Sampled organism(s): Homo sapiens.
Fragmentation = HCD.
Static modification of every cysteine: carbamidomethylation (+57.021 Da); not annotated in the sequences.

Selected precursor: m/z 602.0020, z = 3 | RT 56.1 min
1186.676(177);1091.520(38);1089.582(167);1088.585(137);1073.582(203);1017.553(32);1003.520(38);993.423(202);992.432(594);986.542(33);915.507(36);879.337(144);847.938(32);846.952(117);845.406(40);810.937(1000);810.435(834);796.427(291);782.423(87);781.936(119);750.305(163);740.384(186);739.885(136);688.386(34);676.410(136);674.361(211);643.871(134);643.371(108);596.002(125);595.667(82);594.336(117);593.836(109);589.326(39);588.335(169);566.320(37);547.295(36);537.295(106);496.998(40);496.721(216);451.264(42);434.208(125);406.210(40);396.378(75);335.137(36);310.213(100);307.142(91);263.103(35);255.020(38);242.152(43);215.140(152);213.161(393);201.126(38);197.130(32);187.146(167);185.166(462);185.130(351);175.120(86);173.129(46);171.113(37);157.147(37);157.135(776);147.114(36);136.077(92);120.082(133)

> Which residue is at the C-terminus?
Arginine [R].

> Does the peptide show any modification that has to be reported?
No, there is none to report.

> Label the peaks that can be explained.
y1: 175.120
y3: 451.264
y4: 588.335
y7: 915.507
y8: 986.542
y9: 1073.582
y9++: 537.295
y10: 1186.676
y10++: 593.836
y11++: 643.371
y15++: 810.435
b2: 185.130
b3: 242.152
a2: 157.135
parent-H2O+++: 596.002
int GGGY: 335.137
imm Y: 136.077
y10++ isotope: 594.336
y11++ isotope: 643.871
y15++ isotope: 810.937

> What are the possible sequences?
1) ALGGGYVLSADLVHYLR: 0.99

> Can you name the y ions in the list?
y1, y3, y4, y7, y8, y9, y10, y11 and y15.

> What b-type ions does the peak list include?
b2 and b3.

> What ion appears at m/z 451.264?
The peak at m/z 451.264 is assigned to y3, which represents the last 3 residues (YLR), charge 1+.